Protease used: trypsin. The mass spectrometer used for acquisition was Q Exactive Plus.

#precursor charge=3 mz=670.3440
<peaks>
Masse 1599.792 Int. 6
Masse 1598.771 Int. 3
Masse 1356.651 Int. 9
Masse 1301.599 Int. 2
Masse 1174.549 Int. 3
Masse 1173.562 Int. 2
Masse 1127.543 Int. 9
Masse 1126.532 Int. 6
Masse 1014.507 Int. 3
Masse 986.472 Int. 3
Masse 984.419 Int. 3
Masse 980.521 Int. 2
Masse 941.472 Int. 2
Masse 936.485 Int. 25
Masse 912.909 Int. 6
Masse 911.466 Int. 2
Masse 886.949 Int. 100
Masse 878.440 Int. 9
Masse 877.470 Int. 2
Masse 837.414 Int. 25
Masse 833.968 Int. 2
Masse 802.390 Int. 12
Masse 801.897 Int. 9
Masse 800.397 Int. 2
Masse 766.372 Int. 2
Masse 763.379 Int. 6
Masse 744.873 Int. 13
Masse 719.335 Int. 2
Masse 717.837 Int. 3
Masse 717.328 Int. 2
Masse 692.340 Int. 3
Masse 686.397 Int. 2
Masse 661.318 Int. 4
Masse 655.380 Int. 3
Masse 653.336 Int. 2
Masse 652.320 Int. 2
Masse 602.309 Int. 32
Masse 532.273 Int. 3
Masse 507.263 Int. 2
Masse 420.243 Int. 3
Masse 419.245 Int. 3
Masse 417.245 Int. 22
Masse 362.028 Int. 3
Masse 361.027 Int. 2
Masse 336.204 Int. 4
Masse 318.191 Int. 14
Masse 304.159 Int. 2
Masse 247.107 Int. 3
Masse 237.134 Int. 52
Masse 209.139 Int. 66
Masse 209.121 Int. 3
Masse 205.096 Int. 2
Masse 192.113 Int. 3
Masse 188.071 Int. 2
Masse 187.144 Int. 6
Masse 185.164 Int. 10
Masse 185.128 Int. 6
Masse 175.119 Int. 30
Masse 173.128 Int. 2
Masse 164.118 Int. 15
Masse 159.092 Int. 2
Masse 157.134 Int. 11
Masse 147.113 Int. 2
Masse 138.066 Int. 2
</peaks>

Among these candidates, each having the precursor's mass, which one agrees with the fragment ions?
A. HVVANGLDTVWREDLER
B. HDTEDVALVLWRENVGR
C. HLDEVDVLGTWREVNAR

Choice A (HVVANGLDTVWREDLER). b and y ions that find a matching peak: 13 for A, 2 for B and 2 for C.

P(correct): 0.99
Identified fragments:
| m/z | ion |
|---|---|
| 175.119 | y(1) |
| 304.159 | y(2) |
| 417.245 | y(3) |
| 532.273 | y(4) |
| 661.318 | y(5) |
| 602.309 | y(9)^2+ |
| 744.873 | y(12)^2+ |
| 801.897 | y(13)^2+ |
| 837.414 | y(14)^2+ |
| 886.949 | y(15)^2+ |
| 936.485 | y(16)^2+ |
| 237.134 | b(2) |
| 336.204 | b(3) |
| 800.397 | y(6)-NH3 |
| 986.472 | y(7)-NH3 |
| 878.440 | y(15)-NH3^2+ |
| 318.191 | b(3)-H2O |
| 209.139 | a(2) |
| 159.092 | immonium W |